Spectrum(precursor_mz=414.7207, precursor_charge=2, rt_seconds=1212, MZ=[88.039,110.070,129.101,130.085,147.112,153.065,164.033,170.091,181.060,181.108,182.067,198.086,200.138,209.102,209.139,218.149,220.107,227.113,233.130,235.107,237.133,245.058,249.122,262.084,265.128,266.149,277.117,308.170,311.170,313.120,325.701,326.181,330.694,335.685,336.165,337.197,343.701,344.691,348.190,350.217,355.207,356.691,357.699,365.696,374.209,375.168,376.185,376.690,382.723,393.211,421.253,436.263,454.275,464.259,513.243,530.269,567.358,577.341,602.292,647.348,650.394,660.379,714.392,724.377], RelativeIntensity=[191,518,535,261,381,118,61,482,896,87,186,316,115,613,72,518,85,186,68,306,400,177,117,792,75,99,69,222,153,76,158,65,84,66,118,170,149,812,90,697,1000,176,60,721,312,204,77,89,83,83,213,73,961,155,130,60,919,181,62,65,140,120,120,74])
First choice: NM[Oxidation]LVHAK
ID confidence: 99%
Runners-up: nothing close
Modified residues: oxidation on M2; Error: -6.6 ppm; Matched intensity: 53%; Taxon: Flavobacterium johnsoniae; Neutral mass: 827.427 Da
Annotated peaks:
355.21 y3+
454.28 y4+
567.36 y5+
262.08 b2+
350.22 internal LVH
129.10 y1-H2O+
110.07 immonium H
218.15 y2+
147.11 y1+
198.09 b2-CH4SO+
130.09 y1-NH3+
308.17 internal VHA
421.25 internal LVHA
375.17 b3+
245.06 b2-NH3+
337.20 y3-H2O+
325.70 y6-CH4SO++
311.17 b3-CH4SO+
650.39 y6-CH4SO+
714.39 y6+
200.14 y2-H2O+
382.72 prec-CH4SO++
436.26 y4-H2O+
357.70 y6++

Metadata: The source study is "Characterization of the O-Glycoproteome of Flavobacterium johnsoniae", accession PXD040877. The biological material was derived from Flavobacterium johnsoniae UW101. Conditions of this sample: strain: UW101; material: soluble fraction; extract: SDS-PAGE gel bands, trypsin digest. Proteins were cut into peptides with trypsin. Tandem mass spectra were obtained on Orbitrap Fusion Lumos.